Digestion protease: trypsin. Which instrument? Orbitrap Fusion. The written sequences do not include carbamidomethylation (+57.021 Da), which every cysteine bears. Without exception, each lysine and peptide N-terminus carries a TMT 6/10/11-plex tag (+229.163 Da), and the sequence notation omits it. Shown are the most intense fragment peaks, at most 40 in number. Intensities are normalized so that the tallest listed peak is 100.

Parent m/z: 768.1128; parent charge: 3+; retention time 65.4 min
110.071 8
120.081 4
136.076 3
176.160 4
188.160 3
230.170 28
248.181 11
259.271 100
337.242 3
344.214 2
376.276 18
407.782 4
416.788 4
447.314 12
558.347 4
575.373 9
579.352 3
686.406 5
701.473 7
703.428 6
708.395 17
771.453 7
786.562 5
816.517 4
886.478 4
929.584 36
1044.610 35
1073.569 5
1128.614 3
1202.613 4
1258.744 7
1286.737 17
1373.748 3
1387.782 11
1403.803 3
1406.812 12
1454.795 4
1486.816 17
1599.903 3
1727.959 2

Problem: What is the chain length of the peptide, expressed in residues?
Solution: Residue count: 14.

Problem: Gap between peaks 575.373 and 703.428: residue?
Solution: Gap of 128.055 observed, consistent with residue mass 128.059 for glutamine (Q).

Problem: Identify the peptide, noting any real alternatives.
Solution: NKLN(deam)DLEEALQQAK
P(correct): 99%

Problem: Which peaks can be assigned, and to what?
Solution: {"230.170": "intact tag", "344.214": "b1", "376.276": "y1", "407.782": "b3 2+", "447.314": "y2", "558.347": "y3-NH3", "575.373": "y3", "579.352": "b6 2+", "686.406": "y4-NH3", "701.473": "b2", "703.428": "y4", "708.395": "b8 2+", "786.562": "a3", "816.517": "y5", "929.584": "b4", "1044.610": "b5", "1128.614": "y8-NH3", "1258.744": "a7", "1286.737": "b7", "1373.748": "y10", "1486.816": "b9", "1599.903": "b10", "1727.959": "b11"}

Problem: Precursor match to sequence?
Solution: +0.7 ppm, based on a calculated m/z of 768.1122.

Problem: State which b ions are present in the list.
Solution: b1, b2, b3, b4, b5, b6, b7, b8, b9, b10 and b11.

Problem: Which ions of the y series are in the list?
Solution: y1, y2, y3, y4, y5 and y10.

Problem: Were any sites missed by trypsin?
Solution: The missed-cleavage count is 1, with no cut after K2.